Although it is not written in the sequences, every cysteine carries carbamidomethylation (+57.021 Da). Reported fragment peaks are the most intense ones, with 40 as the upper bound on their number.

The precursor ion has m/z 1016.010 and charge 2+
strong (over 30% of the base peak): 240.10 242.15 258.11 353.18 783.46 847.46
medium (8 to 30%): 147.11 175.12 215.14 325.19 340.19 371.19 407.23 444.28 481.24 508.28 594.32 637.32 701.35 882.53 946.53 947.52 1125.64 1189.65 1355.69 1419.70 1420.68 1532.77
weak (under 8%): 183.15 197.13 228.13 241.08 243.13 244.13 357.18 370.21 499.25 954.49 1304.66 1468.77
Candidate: EQLQLDDGWVPLETM[Oxidation]LK, 99%
Formula: C90H143N21O30S
Calculated monoisotopic mass: 2030.0030 Da
Bond coverage: 12 of 16
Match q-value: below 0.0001
Organism: Danio rerio
Measured neutral mass: 2030.005 Da
Order not shown by the fragments: E1-Q2, G8-W9, P11-L12, M15-L16
What each peak is: y(1) (147.11) | int. VP (197.13) | int. LE-CO (215.14) | b(2)-H2O (240.10) | b(2)-NH3 (241.08) | int. QL (242.15) | int. LE (243.13) | b(2) (258.11) | int. PLE (340.19) | b(3)-H2O (353.18) | int. QLD (357.18) | int. QLQ (370.21) | b(3) (371.19) | y(3) (407.23) | y(4)-CH4SO (444.28) | b(4)-H2O (481.24) | b(4) (499.25) | y(4) (508.28) | b(5)-H2O (594.32) | y(5) (637.32) | y(12)-H2O++ (701.35) | y(7)-CH4SO (783.46) | y(7) (847.46) | y(8)-CH4SO (882.53) | y(8) (946.53) | y(10)-CH4SO (1125.64) | y(10) (1189.65) | y(11) (1304.66) | y(12)-CH4SO (1355.69) | y(12) (1419.70) | y(13)-CH4SO (1468.77) | y(13) (1532.77)

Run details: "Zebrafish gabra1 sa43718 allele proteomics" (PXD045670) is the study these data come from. Biological source: Danio rerio. Experimental condition: material: whole brain homogenate. Protease used: trypsin. Acquired on Q Exactive.